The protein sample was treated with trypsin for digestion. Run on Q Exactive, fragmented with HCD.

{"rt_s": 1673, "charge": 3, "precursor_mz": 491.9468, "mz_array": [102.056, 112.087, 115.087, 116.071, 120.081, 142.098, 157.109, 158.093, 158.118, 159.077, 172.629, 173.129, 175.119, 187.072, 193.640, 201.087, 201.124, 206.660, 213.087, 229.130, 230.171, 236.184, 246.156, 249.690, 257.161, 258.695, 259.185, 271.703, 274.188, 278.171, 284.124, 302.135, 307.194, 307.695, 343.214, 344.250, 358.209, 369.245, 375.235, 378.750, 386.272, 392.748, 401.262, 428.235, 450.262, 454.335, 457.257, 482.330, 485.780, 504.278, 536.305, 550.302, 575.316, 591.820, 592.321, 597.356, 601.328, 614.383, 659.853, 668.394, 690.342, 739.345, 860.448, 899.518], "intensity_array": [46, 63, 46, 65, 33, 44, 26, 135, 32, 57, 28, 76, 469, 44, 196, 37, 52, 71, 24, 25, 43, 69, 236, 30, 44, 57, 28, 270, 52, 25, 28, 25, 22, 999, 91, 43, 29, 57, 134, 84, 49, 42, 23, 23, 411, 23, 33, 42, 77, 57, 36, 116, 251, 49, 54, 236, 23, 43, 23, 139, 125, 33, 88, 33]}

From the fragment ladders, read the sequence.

From precursor m/z 491.9468 and charge 3+, the neutral mass comes to 1472.819 Da.

We read the y series from the C-terminus, starting from water plus a proton (19.018):
y1 175.119: +156.101 = R
y2 274.188: +99.069 = V
y3 375.235: +101.047 = T
y4 504.278: +129.043 = E
y5 575.316: +71.038 = A
y6 690.342: +115.026 = D
y8 860.448: +170.106 = possibly A + V, or G + L/I
Taking the last y ion from MH+ leaves 613.38 = an unread stretch

Starting from a proton (1.007), the b series reads from the N-terminus:
b1 386.272: +385.265 = R with the terminal +229.16
b3 614.383: +228.111 = possibly D + L/I, or E + V, or M + P
b ion 899.518: +285.135 = possibly E + R, or V + W

These steps get as far as (tmt)-R(228.111 Da)(170.106 Da)DAETVR, leaving the gaps open.

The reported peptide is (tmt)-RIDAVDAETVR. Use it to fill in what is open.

228.111 = ID (calculated 228.111)
170.106 = AV (calculated 170.106)
Peptide mass: 1472.815 Da (calculated).

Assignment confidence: near certain, 99%
What each peak is:
imm. E 102.06
imm. R-17 112.09
y1-18 157.11
y1-17 158.09
int. DA-28 159.08
int. TV-28 173.13
y1 175.12
int. DA 187.07
b1^2 193.64
int. AE 201.09
int. TV 201.12
cleaved tag 230.17
y2-17 257.16
y2 274.19
int. AET-18 284.12
int. AET 302.14
b3^2 307.70
b4^2 343.21
y3-17 358.21
y3 375.24
b1 386.27
b5^2 392.75
b6^2 450.26
b2-17 482.33
b7^2 485.78
y4 504.28
b8^2 550.30
y5 575.32
b9-18^2 591.82
b9-18^2 M+1 592.32
b3-17 597.36
b3 614.38
b4-17 668.39
y6 690.34
y8 860.45
b6 899.52